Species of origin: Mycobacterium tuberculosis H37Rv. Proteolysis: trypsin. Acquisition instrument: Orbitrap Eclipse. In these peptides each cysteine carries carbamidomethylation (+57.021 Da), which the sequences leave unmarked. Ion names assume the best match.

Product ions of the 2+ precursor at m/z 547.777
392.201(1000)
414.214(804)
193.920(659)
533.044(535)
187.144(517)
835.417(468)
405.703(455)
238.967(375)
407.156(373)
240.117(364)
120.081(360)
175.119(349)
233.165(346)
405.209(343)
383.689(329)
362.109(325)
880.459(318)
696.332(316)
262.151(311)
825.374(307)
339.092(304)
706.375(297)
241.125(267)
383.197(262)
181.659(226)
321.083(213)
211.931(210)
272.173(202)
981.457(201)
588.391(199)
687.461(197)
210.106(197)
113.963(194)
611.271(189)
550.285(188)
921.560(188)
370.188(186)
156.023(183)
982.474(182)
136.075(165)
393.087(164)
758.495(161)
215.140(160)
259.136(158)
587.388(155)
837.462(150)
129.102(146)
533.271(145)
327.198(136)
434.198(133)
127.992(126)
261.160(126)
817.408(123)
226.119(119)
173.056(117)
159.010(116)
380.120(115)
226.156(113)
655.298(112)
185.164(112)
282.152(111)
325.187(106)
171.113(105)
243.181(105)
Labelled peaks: y1 +R (175.119), y2 +S (262.151), y4 +GD (434.198), y5 +V (533.271), y6 +Y (696.332), y7 +E (825.374), y9 +GV (981.457), b2 +LG (171.113), imm Y (136.075)
Possible peptides:
1) LGVEYVGDSR: 90%
Mods: none
Elemental formula: C47H75N13O17
Calculated mass: 1093.5404 Da
Matched intensity: 13%
Cleavages seen: 8 of 9
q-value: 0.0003
Source protein: Phenolphthiocerol/phthiocerol polyketide synthase subunit C (ppsC, P96202)
Location: 1639-1648
Protein's organism: Mycobacterium tuberculosis
Observed mass: 1093.539 Da